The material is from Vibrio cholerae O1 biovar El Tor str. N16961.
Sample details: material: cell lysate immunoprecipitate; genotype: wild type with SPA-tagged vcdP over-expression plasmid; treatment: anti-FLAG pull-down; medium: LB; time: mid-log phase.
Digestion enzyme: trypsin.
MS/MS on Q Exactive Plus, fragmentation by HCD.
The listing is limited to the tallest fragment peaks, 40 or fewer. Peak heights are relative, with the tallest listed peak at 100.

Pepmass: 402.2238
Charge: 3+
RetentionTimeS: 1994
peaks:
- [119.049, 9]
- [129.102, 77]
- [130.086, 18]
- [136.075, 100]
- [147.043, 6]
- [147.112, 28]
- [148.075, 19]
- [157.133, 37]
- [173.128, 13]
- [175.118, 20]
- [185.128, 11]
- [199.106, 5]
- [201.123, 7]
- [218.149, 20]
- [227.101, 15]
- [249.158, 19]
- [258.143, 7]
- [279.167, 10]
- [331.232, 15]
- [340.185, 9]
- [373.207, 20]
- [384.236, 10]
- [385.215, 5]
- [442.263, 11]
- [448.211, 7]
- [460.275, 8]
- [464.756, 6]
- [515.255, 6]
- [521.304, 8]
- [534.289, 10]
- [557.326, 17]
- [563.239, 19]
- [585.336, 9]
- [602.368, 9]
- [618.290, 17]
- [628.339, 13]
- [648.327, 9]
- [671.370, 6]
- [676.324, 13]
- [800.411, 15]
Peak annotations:
147.112 → y1
218.149 → y2
331.232 → y3
460.275 → y4
557.326 → y5
279.167 → y5^2+
671.370 → y6
800.411 → y7
464.756 → y8^2+
534.289 → b4
648.327 → b5
129.102 → y1-H2O
130.086 → y1-NH3
201.123 → y2-NH3
442.263 → y4-H2O
249.158 → a2
157.133 → internal IA-CO
185.128 → internal IA
199.106 → internal PE-CO
227.101 → internal PE
258.143 → internal KE
340.185 → internal PEI
136.075 → imm(Y)
Best candidate: YLKENPEIAK
Confidence in the match: confident, 99%
Formula: C55H89N13O17
Calculated monoisotopic mass: 1203.6499 Da
Precursor mass error: -0.3 ppm
Explained intensity: 70%
Backbone bonds with an ion: 8 of 9
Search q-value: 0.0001
Source protein: Protein RecA (recA, P45383)
Measured neutral mass: 1203.650 Da